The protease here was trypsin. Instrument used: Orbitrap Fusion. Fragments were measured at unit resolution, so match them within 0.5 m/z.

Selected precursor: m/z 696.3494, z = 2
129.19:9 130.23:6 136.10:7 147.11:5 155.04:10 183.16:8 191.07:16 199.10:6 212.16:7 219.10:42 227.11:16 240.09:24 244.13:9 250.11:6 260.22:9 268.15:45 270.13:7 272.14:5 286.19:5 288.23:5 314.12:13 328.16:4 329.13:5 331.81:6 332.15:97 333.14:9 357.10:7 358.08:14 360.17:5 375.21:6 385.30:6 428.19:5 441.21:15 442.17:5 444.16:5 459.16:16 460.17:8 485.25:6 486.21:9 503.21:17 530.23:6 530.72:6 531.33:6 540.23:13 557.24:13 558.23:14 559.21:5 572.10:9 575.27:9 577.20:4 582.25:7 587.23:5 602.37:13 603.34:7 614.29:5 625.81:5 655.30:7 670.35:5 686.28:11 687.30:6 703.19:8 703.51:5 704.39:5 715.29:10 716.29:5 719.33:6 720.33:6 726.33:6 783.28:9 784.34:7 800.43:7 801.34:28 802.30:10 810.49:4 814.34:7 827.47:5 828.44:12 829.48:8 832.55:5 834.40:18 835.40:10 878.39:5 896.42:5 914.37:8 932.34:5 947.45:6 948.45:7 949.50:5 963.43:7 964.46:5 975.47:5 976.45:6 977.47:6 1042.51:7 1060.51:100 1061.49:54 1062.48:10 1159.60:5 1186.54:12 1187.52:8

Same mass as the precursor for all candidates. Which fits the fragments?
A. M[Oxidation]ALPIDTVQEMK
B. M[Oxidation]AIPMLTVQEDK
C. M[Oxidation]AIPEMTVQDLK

C, i.e. M[Oxidation]AIPEMTVQDLK. How many b and y ions match? 7 for A, 10 for B and 14 for C.

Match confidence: high, 99%
Assignments:
y1 147.11
y2 260.22
y3 375.21
y4 503.21
y5 602.37
y7 834.40
y8 963.43
y9 1060.51
y9++ 530.72
b2 219.10
b3 332.15
b5 558.23
y4-H2O 485.25
y4-NH3 486.21
y6-NH3 686.28
y9-H2O 1042.51
b3-H2O 314.12
b5-H2O 540.23
a2 191.07
a5 530.23
b5 M+1 559.21
y5 M+1 603.34
y7 M+1 835.40
y9 M+1 1061.49